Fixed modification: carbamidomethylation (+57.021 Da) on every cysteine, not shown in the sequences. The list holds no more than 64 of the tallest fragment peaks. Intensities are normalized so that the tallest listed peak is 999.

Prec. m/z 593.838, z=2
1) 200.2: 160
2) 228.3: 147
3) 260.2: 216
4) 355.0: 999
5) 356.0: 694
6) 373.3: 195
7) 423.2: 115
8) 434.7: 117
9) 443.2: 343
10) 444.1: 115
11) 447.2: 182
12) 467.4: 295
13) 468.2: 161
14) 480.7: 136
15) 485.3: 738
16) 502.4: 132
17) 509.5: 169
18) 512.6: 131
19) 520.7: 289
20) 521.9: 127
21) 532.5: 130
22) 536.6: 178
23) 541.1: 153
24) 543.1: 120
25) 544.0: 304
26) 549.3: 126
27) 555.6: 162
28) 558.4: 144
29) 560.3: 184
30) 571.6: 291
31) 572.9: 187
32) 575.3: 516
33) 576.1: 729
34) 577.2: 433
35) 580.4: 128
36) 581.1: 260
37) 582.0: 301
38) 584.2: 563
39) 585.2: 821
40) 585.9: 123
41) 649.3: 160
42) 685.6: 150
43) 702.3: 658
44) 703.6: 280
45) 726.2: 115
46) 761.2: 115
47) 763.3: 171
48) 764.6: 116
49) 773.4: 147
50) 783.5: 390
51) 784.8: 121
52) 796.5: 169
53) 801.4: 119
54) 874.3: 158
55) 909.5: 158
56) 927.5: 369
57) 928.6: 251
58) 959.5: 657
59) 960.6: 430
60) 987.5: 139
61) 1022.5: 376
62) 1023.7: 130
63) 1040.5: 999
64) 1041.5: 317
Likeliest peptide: TVGAGVISEIIQ
Posterior probability: 99%
Chemical formula: C52H91N13O18 | Bonds covered: 6 of 11 | From protein: Elongation factor Tu (KP509_29G042900, A0A8T2R8Q2) | Position in protein: 467-478 | Observed mass: 1185.661 Da
Peak annotations: y2 (260.2) | y3 (373.3) | b6-H2O (467.4) | b6 (485.3) | y4 (502.4) | b7-H2O (580.4) | precursor-H2O^2 (585.2) | y6 (702.3) | b9-H2O (796.5) | y7 (801.4) | b10-H2O (909.5) | b10 (927.5) | b10 iso1 (928.6) | b11-H2O (1022.5) | b11-H2O iso1 (1023.7) | b11 (1040.5) | b11 iso1 (1041.5)

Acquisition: The biological material was derived from Ceratopteris richardii. Sample conditions: run type: fraction series; material: frond extract; extract: native extract, size exclusion chromatography. The protease used was trypsin. Which instrument? Orbitrap Fusion. Low-resolution MS/MS; allow 0.5 m/z on fragment masses.